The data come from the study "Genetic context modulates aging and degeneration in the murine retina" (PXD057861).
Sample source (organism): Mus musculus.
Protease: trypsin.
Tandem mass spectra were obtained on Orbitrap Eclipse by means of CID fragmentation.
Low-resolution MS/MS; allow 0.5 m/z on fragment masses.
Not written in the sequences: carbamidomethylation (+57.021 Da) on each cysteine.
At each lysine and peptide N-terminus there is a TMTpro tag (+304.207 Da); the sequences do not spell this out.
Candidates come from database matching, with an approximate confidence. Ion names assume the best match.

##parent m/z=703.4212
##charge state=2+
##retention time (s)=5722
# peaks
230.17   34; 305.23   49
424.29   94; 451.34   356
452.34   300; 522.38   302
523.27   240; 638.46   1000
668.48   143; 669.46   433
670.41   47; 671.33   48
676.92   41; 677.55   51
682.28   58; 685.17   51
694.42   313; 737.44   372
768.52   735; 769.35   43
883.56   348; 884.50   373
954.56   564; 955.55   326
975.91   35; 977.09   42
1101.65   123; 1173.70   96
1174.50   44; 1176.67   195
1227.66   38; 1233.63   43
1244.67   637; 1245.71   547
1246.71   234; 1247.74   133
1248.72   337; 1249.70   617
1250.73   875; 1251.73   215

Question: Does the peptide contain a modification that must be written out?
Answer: Modifications to report: none.

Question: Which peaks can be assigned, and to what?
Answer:
  451.34 y1 +K
  522.38 y2 +A
  669.46 y3 +F
  768.52 y4 +V
  883.56 y5 +D
  954.56 y6 +A
  452.34 b1 +F
  638.46 b3 +AD
  737.44 b4 +V
  884.50 b5 +F
  424.29 a1
  694.42 parent-H2O++
  670.41 y3 M+1
  769.35 y4 M+1

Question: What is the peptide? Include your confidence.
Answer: FADVFAK
Match confidence: 99%

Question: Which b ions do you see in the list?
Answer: b1, b3, b4 and b5.

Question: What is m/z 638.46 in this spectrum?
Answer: The ion observed at m/z 638.46 is b3. It represents the first 3 residues (FAD), charge 1+.